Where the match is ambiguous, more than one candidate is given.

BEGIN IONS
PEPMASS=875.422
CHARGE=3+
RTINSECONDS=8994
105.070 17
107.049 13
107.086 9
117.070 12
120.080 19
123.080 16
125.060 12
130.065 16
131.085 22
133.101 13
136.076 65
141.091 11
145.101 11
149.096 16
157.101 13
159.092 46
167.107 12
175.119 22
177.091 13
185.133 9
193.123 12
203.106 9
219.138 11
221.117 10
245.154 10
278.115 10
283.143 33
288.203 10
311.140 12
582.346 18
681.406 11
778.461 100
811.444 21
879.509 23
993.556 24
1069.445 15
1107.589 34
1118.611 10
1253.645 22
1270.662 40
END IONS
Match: FYTEEGNLDWVYNNTPVFFIR (confidence 0.99)
Elemental formula: C125H170N28O35; Explained intensity: 63%; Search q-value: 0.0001; Protein match: Peroxisomal catalase A (CTA1, P15202); Protein positions: 131-151; Residues the ladder does not order: F1-Y2, T3-D9, W10-V11
Peak assignments: 120.080 = imm. F; 136.076 = imm. Y; 159.092 = imm. W; 175.119 = y1; 278.115 = internal-YN; 283.143 = a2; 288.203 = y2; 311.140 = b2; 582.346 = y4; 681.406 = y5; 778.461 = y6; 879.509 = y7; 993.556 = y8; 1069.445 = b9; 1107.589 = y9; 1253.645 = y10-NH3; 1270.662 = y10

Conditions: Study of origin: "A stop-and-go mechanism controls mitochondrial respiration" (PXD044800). organism=Saccharomyces cerevisiae. Mitochondria solubilised in digitonin for blue-native PAGE slices, or in Laemmli buffer for SDS-PAGE sections; in-gel tryptic digestion; nano-LC C18 reversed phase; Orbitrap Exploris 480, positive mode, data-dependent HCD MS/MS, label-free. Recorded for this sample: material: mitochondria. The peptides come from proteins digested with trypsin. Instrument used: Orbitrap Exploris 480.